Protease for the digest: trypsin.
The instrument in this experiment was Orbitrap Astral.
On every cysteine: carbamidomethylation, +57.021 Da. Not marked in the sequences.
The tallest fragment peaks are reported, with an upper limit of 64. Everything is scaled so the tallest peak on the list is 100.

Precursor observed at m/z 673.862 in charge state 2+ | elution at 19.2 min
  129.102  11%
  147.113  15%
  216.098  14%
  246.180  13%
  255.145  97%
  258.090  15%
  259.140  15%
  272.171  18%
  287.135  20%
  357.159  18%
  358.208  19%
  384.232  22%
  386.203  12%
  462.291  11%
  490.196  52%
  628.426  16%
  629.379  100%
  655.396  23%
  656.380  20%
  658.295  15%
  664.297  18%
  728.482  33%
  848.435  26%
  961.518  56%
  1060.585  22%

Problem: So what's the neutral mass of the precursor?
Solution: 1345.709 Da, which is the difference m/z − 1.00728 multiplied by 2.

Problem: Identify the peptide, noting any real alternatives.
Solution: ASGAVIEEQITTK
ID confidence: 99%

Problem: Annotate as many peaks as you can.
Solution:
- y1-H2O, 129.102
- y1, 147.113
- b3, 216.098
- a4, 259.140
- b4, 287.135
- a5, 358.208
- b5, 386.203
- y4, 462.291
- y7, 848.435
- y8, 961.518
- y9, 1060.585

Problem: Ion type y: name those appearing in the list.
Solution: y1, y4, y7, y8 and y9.

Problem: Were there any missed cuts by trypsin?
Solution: Zero.